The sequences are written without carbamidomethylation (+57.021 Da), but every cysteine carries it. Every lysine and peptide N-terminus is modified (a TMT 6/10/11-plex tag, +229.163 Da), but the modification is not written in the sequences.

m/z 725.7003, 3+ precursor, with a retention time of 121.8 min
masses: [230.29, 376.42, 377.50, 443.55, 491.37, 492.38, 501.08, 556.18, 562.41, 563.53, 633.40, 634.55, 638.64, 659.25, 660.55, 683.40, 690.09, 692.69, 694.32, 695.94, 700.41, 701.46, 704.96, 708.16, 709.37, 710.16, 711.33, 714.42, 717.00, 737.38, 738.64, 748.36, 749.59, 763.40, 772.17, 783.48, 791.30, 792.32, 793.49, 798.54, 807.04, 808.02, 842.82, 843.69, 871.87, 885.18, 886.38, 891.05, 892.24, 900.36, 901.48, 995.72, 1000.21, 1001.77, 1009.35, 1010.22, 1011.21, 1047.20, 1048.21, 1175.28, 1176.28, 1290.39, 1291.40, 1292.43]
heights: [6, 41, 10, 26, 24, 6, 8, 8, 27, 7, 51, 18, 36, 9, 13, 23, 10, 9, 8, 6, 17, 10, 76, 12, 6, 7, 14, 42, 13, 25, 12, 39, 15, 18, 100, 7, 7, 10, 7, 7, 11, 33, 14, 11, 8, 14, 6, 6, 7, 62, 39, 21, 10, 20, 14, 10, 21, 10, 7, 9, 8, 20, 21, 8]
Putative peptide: GFGFVYFQN[+0.9840]HDAADK
Confidence: 0.75
Measured neutral mass: 2174.079 Da
Assigned peaks: 772.17 -> b11^2 | 900.36 -> b14^2 or b6 | 633.40 -> y4 | 714.42 -> b10^2 | 376.42 -> y1 | 748.36 -> y5 | 638.64 -> y9^2 | 562.41 -> y3 | 443.55 -> y6^2 | 737.38 -> b5 | 491.37 -> y2 or b3 | 634.55 -> y4 13C | 842.82 -> y12^2 or b13^2 | 377.50 -> y1 13C | 501.08 -> y7^2 | 871.87 -> y13^2 | 563.53 -> y3 13C | 798.54 -> b12-H2O^2

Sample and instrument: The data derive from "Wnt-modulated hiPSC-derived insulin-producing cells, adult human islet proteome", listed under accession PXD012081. The sample originates from Homo sapiens. Experimental condition: run type: fraction series; material: hiPSC-derived pancreatic endocrine cells and adult pancreatic islets (mixed in TMT pool); extract: basic pH reversed-phase peptide fraction. The protease here was trypsin. Note that the data were acquired on Orbitrap Fusion with CID fragmentation. The fragment scans are low resolution (about ±0.5 m/z).